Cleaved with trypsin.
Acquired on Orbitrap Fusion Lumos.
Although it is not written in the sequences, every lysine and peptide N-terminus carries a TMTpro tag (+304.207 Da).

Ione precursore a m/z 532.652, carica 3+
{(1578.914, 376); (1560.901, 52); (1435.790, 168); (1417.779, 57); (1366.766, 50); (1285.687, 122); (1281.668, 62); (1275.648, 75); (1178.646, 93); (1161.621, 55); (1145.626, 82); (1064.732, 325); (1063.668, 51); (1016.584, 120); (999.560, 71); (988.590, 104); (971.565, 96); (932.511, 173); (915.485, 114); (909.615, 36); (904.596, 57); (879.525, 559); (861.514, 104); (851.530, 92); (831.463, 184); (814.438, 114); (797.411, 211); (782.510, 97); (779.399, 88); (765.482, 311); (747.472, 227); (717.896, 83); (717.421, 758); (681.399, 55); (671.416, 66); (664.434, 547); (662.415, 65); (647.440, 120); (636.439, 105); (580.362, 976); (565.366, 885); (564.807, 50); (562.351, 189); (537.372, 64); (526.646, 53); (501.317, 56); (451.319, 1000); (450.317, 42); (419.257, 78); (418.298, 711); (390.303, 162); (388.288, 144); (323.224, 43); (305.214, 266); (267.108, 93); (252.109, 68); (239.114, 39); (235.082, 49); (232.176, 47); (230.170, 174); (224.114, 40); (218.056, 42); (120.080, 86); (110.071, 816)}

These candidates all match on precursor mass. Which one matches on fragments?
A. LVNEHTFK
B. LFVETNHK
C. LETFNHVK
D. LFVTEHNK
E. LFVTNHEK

LFVTNHEK, option E.

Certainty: 99%
Assignments: imm. H 110.07; imm. F 120.08; int(NH-CO) 224.11; int(HE-CO) 239.11; int(NH) 252.11; int(HE) 267.11; whole tag 305.21; a1 390.30; b1 418.30; y1 451.32; precursor-H2O 3+ 526.65; a2 537.37; y2-H2O 562.35; b7-NH3 2+ 564.81; b2 565.37; y2 580.36; a3 636.44; b3 664.43; y3 717.42; b4-H2O 747.47; b4 765.48; y4-NH3 814.44; y4 831.46; a5 851.53; b5-H2O 861.51; b5 879.53; y5-NH3 915.49; y5 932.51; a6 988.59; b6-NH3 999.56; b6 1016.58; b7 1145.63; y7-NH3 1161.62; y7 1178.65